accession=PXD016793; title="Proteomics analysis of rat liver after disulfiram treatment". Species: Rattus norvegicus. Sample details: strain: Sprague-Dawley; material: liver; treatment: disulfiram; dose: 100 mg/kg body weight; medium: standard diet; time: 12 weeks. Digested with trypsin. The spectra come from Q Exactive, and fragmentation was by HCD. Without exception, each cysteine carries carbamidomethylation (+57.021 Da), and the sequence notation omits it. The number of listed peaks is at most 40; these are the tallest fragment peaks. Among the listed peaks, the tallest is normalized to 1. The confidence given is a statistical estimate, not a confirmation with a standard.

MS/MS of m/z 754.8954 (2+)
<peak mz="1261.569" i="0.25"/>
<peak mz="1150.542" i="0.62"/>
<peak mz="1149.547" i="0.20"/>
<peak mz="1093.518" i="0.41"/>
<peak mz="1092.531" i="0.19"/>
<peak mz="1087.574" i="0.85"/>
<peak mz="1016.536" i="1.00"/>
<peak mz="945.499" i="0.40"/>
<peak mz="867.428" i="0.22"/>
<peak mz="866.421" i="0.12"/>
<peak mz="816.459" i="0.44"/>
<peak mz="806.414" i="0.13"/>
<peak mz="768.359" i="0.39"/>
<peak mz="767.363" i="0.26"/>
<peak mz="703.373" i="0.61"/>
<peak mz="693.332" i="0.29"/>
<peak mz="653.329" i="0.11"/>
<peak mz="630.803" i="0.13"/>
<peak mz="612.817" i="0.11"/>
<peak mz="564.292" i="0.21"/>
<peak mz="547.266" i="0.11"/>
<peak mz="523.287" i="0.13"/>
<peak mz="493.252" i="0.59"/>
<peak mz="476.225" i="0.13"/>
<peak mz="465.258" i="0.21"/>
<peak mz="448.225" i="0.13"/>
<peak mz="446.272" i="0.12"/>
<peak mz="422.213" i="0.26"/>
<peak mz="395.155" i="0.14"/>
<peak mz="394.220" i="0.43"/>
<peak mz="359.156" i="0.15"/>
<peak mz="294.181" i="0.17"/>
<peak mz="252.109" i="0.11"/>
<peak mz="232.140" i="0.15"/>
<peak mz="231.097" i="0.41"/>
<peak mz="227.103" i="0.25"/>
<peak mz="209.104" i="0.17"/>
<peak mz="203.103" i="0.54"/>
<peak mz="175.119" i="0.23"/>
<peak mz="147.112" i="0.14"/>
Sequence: IGNHAAEIGAETIGR (0.99)
Precursor error: +1.3 ppm; Matched intensity: 66%; Backbone bonds with an ion: 9 of 14; Measured neutral mass: 1507.776 Da; Order not fixed by the main ion series: I1-N3, G9-E11, T12-I13
Annotation:
175.12 y1
203.10 internal ET-CO
209.10 internal HA
231.10 internal ET
232.14 y2
252.11 internal NH
359.16 internal GAET
394.22 a4
422.21 b4
446.27 y4
465.26 a5
476.23 b5-NH3
493.25 b5
547.27 b6-NH3
564.29 b6
612.82 y12²⁺
693.33 b7
703.37 y7
806.41 b8
816.46 y8
945.50 y9
1016.54 y10
1087.57 y11